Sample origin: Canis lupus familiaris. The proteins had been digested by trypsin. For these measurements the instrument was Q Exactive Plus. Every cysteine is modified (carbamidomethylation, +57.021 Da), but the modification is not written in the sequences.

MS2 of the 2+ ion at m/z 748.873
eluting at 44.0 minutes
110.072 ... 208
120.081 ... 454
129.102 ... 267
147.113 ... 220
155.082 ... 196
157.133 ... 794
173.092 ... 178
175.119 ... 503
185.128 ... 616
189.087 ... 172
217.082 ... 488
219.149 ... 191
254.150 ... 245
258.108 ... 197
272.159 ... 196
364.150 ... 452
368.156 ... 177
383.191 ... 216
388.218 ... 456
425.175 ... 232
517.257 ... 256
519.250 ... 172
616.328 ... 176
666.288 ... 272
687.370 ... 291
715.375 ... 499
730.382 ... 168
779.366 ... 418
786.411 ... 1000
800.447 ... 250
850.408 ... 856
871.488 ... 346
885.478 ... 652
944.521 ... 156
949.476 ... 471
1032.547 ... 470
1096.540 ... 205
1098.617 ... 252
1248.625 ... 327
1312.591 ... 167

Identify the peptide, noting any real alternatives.
#1 ALSEFVALM[Oxidation]NTER (99%)

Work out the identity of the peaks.
- 120.081: imm(F)
- 157.133: a(2)
- 175.119: y(1)
- 185.128: b(2)
- 254.150: b(3)-H2O
- 272.159: b(3)
- 364.150: int. SEF
- 383.191: b(4)-H2O
- 519.250: y(4)
- 666.288: y(5)
- 715.375: y(6)-CH4SO
- 779.366: y(6)
- 786.411: y(7)-CH4SO
- 850.408: y(7)
- 885.478: y(8)-CH4SO
- 949.476: y(8)
- 1032.547: y(9)-CH4SO
- 1096.540: y(9)
- 1248.625: y(11)-CH4SO

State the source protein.
CD109 antigen (CD109, A0A5F4D8V4), residues 1322 to 1334.

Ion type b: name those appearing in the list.
b2 and b3.

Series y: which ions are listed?
y1, y4, y5, y6, y7, y8 and y9.